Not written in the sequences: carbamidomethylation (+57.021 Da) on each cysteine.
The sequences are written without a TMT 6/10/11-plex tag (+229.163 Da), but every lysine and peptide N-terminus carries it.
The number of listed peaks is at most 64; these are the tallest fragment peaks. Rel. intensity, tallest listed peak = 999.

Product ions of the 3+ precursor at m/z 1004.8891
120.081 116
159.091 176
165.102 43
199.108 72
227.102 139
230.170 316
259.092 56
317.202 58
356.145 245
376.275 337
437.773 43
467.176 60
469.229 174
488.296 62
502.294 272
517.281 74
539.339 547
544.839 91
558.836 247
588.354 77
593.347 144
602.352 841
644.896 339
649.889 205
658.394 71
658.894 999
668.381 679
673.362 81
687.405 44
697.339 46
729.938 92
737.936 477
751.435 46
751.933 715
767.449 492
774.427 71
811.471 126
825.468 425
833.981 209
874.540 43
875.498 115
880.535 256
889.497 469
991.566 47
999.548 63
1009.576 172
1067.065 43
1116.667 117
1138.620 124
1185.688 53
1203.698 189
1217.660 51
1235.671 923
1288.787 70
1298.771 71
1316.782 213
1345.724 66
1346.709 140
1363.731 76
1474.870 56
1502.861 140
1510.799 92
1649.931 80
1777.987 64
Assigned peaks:
y1 +K	376.275
y2 +Y	539.339
y3 +E	668.381
y4 +V	767.449
y5 +L	880.535
y6 +E	1009.576
y7 +E	1138.620
y8 +P	1235.671
y9 +Q	1363.731
y10 +F	1510.799
b1 +S	317.202
b3 +AE	517.281
b4 +K	874.540
b4(2+)	437.773
b5(2+) +E	502.294
b6 +I	1116.667
b6(2+)	558.836
b7 +S	1203.698
b7(2+)	602.352
b8 +L	1316.782
b8(2+)	658.894
b9 +W	1502.861
b9(2+)	751.933
b10 +F	1649.931
b10(2+)	825.468
b11 +Q	1777.987
b11(2+)	889.497
b14(2+) +PEE	1067.065
y6-H2O	991.566
y8-H2O	1217.660
y9-H2O	1345.724
y9-NH3	1346.709
y9-H2O(2+)	673.362
b7-H2O	1185.688
b7-H2O(2+)	593.347
b8-H2O	1298.771
b8-H2O(2+)	649.889
a8	1288.787
a9	1474.870
internal PE-CO	199.108
internal PE	227.102
internal EE	259.092
internal PEE	356.145
internal PEEL	469.229
internal PEELVE	697.339
imm(F)	120.081
imm(W)	159.091
tag ion	230.170
Candidate: SAEKEISLWFQPEELVEYK
Confidence in the match: 99%
Competing matches: none close
Elemental formula: C132[13C]12H221N26[15N]3O40; Calculated mass: 3011.6464 Da; Matched intensity: 85%; Bonds covered: 17 of 18; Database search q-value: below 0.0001; Observed mass: 3011.645 Da; Order not shown by the fragments: A2-E3

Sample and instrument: Sampled organism(s): Mus musculus. Tissue lysis in RIPA, acetone precipitation, trypsin digestion, TMT11plex labelling, ZIC-HILIC glycopeptide enrichment; Vanquish Neo nanoLC, Orbitrap Exploris 240, DDA stepped HCD. Sample details: strain: C57BL/6N; sex: male and female mixed in TMT set. The proteins underwent trypsin digestion. Instrument: Orbitrap Exploris 240, HCD.